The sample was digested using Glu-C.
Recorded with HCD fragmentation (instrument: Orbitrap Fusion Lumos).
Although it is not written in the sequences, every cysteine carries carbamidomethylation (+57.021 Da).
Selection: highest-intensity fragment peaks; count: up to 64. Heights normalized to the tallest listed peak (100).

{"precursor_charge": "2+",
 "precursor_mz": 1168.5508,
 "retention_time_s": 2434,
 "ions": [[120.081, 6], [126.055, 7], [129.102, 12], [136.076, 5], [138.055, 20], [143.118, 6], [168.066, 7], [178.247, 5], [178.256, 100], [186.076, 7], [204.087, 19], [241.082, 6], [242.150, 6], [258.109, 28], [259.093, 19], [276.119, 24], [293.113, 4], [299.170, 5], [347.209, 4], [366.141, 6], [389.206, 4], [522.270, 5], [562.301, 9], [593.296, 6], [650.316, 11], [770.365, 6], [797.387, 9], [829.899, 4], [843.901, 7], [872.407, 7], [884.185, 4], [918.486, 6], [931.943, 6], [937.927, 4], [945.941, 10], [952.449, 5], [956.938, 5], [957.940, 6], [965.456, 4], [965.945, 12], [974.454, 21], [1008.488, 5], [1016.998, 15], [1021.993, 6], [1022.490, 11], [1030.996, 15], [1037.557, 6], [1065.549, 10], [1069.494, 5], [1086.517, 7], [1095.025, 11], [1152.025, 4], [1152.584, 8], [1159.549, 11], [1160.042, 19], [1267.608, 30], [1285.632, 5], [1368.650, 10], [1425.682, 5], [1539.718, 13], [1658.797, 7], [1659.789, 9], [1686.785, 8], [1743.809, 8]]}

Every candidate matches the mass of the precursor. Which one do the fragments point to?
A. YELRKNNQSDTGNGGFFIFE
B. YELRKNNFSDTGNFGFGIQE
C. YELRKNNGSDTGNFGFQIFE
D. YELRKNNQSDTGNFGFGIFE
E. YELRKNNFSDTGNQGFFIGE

(B)

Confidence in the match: near certain
Matched peaks: 120.08 immonium F, 136.08 immonium Y, 242.15 int. IQ, 258.11 y(2)-H2O, 259.09 y(2)-NH3, 276.12 y(2), 293.11 b(2), 299.17 int. GIQ, 389.21 y(3), 562.30 b(4), 593.30 y(5), 650.32 y(6), 770.37 b(13)++, 797.39 y(7), 843.90 b(14)++, 872.41 b(15)++, 918.49 b(7), 945.94 b(16)++, 965.46 b(17)-H2O++, 965.95 y(17)++, 974.45 b(17)++, 1021.99 b(18)-H2O++, 1022.49 y(18)++, 1031.00 b(18)++, 1037.56 a(8), 1065.55 b(8), 1069.49 y(10), 1086.52 b(19)-NH3++, 1095.03 b(19)++, 1152.58 b(9), 1159.55 precursor-H2O++, 1160.04 precursor-NH3++, 1267.61 b(10), 1368.65 b(11), 1425.68 b(12), 1539.72 b(13), 1658.80 a(14), 1659.79 a(14) isotope, 1686.79 b(14), 1743.81 b(15)